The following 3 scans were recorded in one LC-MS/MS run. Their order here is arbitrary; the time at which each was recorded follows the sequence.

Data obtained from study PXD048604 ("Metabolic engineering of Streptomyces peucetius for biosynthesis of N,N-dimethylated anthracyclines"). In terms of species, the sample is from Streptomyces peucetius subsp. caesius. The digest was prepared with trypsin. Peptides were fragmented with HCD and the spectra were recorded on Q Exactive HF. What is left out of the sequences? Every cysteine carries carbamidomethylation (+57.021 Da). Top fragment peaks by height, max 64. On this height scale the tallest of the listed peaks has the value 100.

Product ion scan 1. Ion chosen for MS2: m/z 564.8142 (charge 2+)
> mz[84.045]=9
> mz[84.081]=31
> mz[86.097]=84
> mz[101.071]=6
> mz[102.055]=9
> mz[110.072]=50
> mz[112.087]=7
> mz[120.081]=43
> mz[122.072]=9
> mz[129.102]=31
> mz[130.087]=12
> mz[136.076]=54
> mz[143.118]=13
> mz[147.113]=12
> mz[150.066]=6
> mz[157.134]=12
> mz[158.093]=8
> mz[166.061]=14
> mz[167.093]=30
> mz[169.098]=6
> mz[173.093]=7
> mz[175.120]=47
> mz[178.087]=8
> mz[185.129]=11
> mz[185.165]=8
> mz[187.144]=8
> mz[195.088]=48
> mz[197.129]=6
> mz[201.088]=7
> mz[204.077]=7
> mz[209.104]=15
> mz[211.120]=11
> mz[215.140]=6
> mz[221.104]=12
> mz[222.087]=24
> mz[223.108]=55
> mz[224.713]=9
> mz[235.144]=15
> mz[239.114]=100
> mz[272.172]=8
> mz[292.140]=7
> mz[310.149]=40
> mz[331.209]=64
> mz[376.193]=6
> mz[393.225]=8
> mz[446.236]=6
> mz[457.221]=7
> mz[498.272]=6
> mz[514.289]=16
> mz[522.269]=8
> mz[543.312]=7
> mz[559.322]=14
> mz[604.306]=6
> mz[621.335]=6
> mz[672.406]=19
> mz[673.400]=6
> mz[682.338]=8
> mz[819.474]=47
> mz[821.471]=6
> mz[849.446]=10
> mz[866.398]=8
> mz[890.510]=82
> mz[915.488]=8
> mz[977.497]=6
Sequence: THAFLLDGVR
Certainty: 0.99
Ions assigned:
| m/z | ion |
|---|---|
| 239.11 | b2 |
| 86.10 | imm(L/I) |
| 890.51 | y8 |
| 331.21 | y3 |
| 110.07 | imm(H) |
| 175.12 | y1 |
| 819.47 | y7 |
| 120.08 | imm(F) |
| 310.15 | b3 |
| 672.41 | y6 |
| 514.29 | y9²⁺ |
| 209.10 | int HA |
| 559.32 | y5 |
| 221.10 | b2-H2O |
| 211.12 | a2 |
| 158.09 | y1-NH3 |
| 292.14 | b3-H2O |
| 457.22 | b4 |
| 112.09 | imm(R-NH3) |
| 446.24 | y4 |
Eluted at 40.8 min

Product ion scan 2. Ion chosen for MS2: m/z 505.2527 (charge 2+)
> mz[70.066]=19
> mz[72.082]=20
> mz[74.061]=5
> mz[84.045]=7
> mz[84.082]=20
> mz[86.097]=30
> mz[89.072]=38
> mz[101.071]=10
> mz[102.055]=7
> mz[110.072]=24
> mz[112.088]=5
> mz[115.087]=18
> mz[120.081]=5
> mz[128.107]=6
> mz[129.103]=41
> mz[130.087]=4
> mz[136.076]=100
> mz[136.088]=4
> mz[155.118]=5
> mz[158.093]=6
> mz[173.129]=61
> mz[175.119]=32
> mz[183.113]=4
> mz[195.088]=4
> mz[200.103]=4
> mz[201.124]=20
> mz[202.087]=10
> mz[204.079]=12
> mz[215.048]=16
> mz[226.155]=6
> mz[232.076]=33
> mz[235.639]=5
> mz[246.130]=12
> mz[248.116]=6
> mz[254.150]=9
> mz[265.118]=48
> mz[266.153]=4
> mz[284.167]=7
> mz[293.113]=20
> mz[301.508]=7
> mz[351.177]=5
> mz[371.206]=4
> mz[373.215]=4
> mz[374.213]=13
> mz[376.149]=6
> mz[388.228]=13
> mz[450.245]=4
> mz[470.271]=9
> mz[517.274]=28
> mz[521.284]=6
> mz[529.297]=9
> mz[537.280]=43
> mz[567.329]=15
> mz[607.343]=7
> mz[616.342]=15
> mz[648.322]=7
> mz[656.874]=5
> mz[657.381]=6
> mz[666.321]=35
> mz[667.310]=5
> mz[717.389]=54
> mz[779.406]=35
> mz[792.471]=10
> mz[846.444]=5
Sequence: YETVEVNR
Certainty: 0.99
Ions assigned:
| m/z | ion |
|---|---|
| 136.08 | imm(Y) |
| 717.39 | y6 |
| 265.12 | a2 |
| 175.12 | y1 |
| 517.27 | y4 |
| 72.08 | imm(V) |
| 293.11 | b2 |
| 616.34 | y5 |
| 388.23 | y3 |
| 102.06 | imm(E) |
| 84.05 | imm(E-H2O) |
| 376.15 | b3-H2O |
| 158.09 | y1-NH3 |
| 112.09 | imm(R-NH3) |
| 74.06 | imm(T) |
| 371.21 | y3-NH3 |
Eluted at 23.7 min

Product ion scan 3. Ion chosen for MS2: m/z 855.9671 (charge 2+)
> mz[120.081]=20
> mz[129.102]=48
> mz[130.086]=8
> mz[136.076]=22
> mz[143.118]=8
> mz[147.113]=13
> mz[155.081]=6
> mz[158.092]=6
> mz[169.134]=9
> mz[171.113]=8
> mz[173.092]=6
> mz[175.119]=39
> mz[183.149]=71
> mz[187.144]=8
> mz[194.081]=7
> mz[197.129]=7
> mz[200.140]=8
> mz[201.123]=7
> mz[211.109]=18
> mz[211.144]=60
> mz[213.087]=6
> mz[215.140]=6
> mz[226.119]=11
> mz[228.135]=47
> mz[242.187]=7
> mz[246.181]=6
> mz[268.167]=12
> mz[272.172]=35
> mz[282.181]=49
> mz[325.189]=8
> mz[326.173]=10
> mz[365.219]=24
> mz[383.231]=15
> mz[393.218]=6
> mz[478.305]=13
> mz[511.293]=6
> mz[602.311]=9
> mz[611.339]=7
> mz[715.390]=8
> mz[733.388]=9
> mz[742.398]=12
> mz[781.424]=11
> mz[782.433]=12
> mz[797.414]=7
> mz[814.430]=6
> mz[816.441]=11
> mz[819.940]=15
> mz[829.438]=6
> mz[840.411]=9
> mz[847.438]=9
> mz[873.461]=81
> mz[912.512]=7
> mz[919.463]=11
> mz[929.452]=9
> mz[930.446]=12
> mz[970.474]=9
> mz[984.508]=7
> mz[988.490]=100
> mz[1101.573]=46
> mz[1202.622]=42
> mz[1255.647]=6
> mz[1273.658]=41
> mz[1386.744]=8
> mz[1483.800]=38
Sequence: VQPLATLN[+0.9840]GTLCAVPR
Certainty: 0.99
Ions assigned:
| m/z | ion |
|---|---|
| 988.49 | y9 |
| 873.46 | y8 |
| 183.15 | int PL-CO |
| 211.14 | int PL |
| 282.18 | int PLA |
| 228.14 | b2 |
| 1101.57 | y10 |
| 1202.62 | y11 |
| 1273.66 | y12 |
| 175.12 | y1 |
| 1483.80 | y14 |
| 272.17 | y2 |
| 211.11 | b2-NH3 |
| 383.23 | int PLAT |
| 268.17 | int AVP |
| 742.40 | y14²⁺ |
| 226.12 | int QP |
| 816.44 | y7 |
| 970.47 | y9-H2O |
| 602.31 | y5 |
| 169.13 | int VP-CO |
| 325.19 | b3 |
| 143.12 | int AV-CO |
| 1386.74 | y13 |
| 187.14 | int TL-CO |
| 171.11 | int AV |
| 200.14 | a2 |
| 715.39 | y6 |
| 611.34 | int PLATLN[+0.9840] |
| 197.13 | int VP |
| 1255.65 | y12-H2O |
| 158.09 | y1-NH3 |
| 155.08 | int AT-H2O |
| 215.14 | int TL |
| 173.09 | int AT |
Eluted at 50.0 min